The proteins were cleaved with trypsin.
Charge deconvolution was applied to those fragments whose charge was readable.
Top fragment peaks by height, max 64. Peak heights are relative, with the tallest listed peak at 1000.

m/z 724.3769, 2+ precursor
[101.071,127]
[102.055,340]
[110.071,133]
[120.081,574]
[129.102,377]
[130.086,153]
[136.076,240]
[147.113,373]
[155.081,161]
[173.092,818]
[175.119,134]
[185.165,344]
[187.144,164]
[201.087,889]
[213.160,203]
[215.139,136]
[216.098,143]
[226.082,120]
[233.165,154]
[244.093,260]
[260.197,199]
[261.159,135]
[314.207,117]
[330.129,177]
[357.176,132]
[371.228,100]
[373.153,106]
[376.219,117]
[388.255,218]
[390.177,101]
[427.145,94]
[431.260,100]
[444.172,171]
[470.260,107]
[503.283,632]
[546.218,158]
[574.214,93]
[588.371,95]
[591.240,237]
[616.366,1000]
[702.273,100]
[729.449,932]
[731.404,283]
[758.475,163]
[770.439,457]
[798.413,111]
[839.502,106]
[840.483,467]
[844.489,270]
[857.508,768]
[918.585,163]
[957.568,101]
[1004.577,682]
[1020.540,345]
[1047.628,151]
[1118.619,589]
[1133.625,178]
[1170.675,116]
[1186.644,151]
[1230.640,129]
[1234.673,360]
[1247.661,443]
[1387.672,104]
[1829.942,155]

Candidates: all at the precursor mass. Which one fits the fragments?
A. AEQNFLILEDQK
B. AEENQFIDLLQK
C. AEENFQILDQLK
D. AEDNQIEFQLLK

The peptide is AEENFQILDQLK (C). How many b and y ions match? 4 for A, 10 for B, 14 for C and 4 for D.

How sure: firm
Fragment ions: 101.07 [immonium Q], 102.06 [immonium E], 120.08 [immonium F], 129.10 [y1-H2O], 130.09 [y1-NH3], 147.11 [y1], 173.09 [a2], 201.09 [b2], 216.10 [internal-EN-CO], 226.08 [internal-EN-H2O], 244.09 [internal-EN], 260.20 [y2], 330.13 [b3], 357.18 [internal-LDQ], 371.23 [y3-NH3], 388.26 [y3], 390.18 [internal-NFQ], 427.15 [b4-NH3], 444.17 [b4], 470.26 [internal-QILD], 503.28 [y4], 574.21 [b5-NH3], 591.24 [b5], 616.37 [y5], 702.27 [b6-NH3], 729.45 [y6], 839.50 [y7-H2O], 840.48 [y7-NH3], 857.51 [y7], 1004.58 [y8], 1118.62 [y9], 1230.64 [y10-NH3], 1247.66 [y10]